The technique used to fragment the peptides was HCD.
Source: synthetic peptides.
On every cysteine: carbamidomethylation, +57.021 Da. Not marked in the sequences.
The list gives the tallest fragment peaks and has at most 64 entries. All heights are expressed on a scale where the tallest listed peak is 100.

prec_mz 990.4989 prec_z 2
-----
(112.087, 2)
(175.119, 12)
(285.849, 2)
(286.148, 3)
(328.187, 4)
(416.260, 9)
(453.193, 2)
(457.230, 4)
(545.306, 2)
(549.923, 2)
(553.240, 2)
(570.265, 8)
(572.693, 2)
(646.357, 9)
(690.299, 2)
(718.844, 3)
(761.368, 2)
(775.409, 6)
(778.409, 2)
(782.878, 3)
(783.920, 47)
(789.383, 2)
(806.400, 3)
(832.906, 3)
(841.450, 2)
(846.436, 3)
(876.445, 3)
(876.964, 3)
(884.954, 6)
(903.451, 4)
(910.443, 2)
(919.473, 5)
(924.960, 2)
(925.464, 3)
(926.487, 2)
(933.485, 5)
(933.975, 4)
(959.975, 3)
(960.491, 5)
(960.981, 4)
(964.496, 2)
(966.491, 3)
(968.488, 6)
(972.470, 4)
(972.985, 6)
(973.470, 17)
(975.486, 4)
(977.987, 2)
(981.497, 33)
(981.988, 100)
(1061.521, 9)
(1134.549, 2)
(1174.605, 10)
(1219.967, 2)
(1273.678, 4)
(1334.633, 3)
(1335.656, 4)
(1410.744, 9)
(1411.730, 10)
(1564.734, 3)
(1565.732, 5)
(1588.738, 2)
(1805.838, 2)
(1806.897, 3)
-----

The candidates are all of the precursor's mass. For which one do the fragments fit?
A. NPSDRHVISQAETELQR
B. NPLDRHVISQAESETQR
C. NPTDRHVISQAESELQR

Final answer: A, NPSDRHVISQAETELQR.

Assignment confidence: secure, 99%
Peaks accounted for: immonium R-NH3 (112.087), y1 (175.119), y2-NH3 (286.148), y3 (416.260), y4 (545.306), b5-NH3 (553.240), b5 (570.265), y5 (646.357), b6-NH3 (690.299), y6 (775.409), b14++ (782.878), y13++ (783.920), b7 (806.400), y14-NH3++ (832.906), y14++ (841.450), y7 (846.436), y15-NH3++ (876.445), y15++ (884.954), b16++ (903.451), b8 (919.473), y16-NH3++ (924.960), y16-NH3++ isotope (925.464), y16++ (933.485), prec-H2O++ (981.497), prec-NH3++ (981.988), y9 (1061.521), b10 (1134.549), y10 (1174.605), y11 (1273.678), b12 (1334.633), y12 (1410.744), b14 (1564.734), b14 isotope (1565.732)